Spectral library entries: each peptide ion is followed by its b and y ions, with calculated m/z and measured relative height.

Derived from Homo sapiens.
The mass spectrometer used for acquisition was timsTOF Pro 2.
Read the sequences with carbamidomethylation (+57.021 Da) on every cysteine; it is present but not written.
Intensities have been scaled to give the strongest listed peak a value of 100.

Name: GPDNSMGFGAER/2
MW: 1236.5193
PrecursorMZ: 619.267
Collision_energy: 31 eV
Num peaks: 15
175.119 5 y1
270.108 28 b3
304.162 23 y2
375.199 21 y3
384.151 6 b4
432.220 49 y4
471.183 41 b5
579.289 42 y5
602.224 4 b6
636.310 100 y6
767.350 35 y7
806.314 28 b8
854.383 23 y8
968.425 34 y9
1083.452 5 y10

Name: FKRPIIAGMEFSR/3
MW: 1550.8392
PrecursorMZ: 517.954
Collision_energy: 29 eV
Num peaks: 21
262.151 24 y2
276.171 11 b2
378.250 36 b6²⁺
409.219 52 y3
413.769 25 b7²⁺
432.272 50 b3
507.799 35 b9²⁺
529.325 50 b4
538.262 100 y4
560.795 52 y10²⁺
572.321 69 b10²⁺
638.845 94 y11²⁺
642.409 50 b5
669.302 36 y5
702.893 50 y12²⁺
726.324 69 y6
755.493 22 b6
797.361 54 y7
826.530 47 b7
883.551 61 b8
1014.592 10 b9

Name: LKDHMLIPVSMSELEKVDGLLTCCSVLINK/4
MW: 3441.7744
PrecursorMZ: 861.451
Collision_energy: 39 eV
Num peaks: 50
261.156 63 y2
313.160 49 b5²⁺
369.702 44 b6²⁺
374.240 34 y3
417.231 33 y7²⁺
426.244 91 b7²⁺
474.770 50 b8²⁺
487.324 54 y4
494.272 44 b4
497.246 42 y8²⁺
524.305 45 b9²⁺
547.770 35 y9²⁺
567.821 18 b10²⁺
586.392 39 y5
604.312 27 y10²⁺
625.313 9 b5
633.341 82 b11²⁺
673.424 69 y6
676.857 50 b12²⁺
738.397 60 b6
741.378 55 b13²⁺
797.920 17 b14²⁺
833.455 60 y7
851.481 71 b7
860.460 33 y15²⁺
924.982 23 y16²⁺
926.489 26 b16²⁺
976.023 52 b17²⁺
981.524 24 y17²⁺
993.486 100 y8
1033.537 17 b18²⁺
1046.045 9 y18²⁺
1047.602 18 b9
1062.047 35 b19²⁺
1089.561 50 y19²⁺
1094.533 20 y9
1118.589 67 b20²⁺
1134.634 7 b10
1175.131 32 b21²⁺
1198.597 25 y21²⁺
1207.617 48 y10
1225.655 9 b22²⁺
1296.658 17 y23²⁺
1305.671 8 b23²⁺
1320.701 33 y11
1385.686 15 b24²⁺
1478.736 17 b26²⁺
1481.749 50 b13
1492.750 43 y13
1594.833 39 b14